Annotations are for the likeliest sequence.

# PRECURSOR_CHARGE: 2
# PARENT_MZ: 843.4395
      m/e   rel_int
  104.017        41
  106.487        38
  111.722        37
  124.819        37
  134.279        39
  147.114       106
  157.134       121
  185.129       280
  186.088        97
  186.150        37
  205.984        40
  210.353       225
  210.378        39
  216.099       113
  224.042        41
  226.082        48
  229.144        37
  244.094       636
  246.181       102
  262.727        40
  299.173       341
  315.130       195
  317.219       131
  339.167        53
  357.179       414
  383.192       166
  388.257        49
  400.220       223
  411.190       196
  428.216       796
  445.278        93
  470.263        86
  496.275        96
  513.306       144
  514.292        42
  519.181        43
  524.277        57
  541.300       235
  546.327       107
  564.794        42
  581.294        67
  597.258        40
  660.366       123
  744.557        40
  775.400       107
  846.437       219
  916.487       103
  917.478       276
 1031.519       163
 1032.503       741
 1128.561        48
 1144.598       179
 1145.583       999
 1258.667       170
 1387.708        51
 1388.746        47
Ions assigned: 147.114: y1 +K, 246.181: y2 +V, 317.219: y3 +A, 388.257: y4 +A, 445.278: y5 +G, 546.327: y6 +T, 660.366: y7 +N, 775.400: y8 +N(deam), 846.437: y9 +A, 917.478: y10 +A, 1032.503: y11 +D, 1145.583: y12 +L, 1258.667: y13 +I, 1387.708: y14 +E, 185.129: b2 +LA, 299.173: b3 +N, 428.216: b4 +E, 541.300: b5 +I, 1128.561: y12-NH3, 411.190: b4-NH3, 524.277: b5-NH3, 157.134: a2, 400.220: a4, 513.306: a5, 186.088: internal-AN, 216.099: internal-NT, 226.082: internal-NE-H2O, 244.094: internal-NE, 315.130: internal-ANE, 339.167: internal-NEI-H2O, 357.179: internal-NEI, 470.263: internal-NEIL
Best match: LANEILDAAN(deam)NTGAAVK
Conf.: 95%
Alternatives: none found
Mass error: +0.8 ppm
Share of listed intensity explained: 81%
Backbone bonds with an ion: 15 of 16
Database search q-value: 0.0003
Organism: Bacillus subtilis
Neutral mass: 1684.864 Da
Stretches of unproven order: L1-A2

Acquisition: Species: Bacillus subtilis subsp. subtilis str. 168. The peptides come from proteins digested with trypsin. The peptides were measured on Q Exactive.